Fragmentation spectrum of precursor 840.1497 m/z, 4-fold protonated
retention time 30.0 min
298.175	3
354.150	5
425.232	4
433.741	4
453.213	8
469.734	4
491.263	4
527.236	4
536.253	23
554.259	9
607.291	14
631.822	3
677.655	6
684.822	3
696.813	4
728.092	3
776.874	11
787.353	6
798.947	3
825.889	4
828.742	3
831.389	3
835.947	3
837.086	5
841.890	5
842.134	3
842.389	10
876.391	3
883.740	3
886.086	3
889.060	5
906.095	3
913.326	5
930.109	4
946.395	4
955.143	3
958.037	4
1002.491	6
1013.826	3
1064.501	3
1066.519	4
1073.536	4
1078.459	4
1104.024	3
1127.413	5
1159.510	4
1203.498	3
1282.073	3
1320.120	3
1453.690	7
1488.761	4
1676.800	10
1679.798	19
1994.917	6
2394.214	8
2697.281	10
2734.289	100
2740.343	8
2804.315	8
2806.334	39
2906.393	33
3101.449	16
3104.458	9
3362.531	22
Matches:
* C(+39.99)LPVTAPENGKIVSSAM(+15.99)EPDREYHFGQAVR [0.25]
* C(+39.99)LPVTAP(+15.99)ENGKIVSSAMEPDREYHFGQAVR [0.10]
* something unlisted [0.65]
The peaks do not settle the modification site.
Precursor neutral mass: 3356.570 Da
Assignments (top candidate):
- 631.822: y10^2+
- 2804.315: y25
- 3101.449: y28
- 354.150: b3
- 453.213: b4
- 554.259: b5
- 536.253: b5-H2O
- 607.291: b6-H2O

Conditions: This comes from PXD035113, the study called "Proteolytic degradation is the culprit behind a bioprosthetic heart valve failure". The sample was sourced from Homo sapiens. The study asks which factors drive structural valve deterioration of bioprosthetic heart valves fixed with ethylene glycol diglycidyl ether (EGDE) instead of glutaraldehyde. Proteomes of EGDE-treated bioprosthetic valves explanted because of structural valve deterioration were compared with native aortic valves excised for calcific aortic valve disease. Protein digestion was performed with trypsin. Spectra from maXis.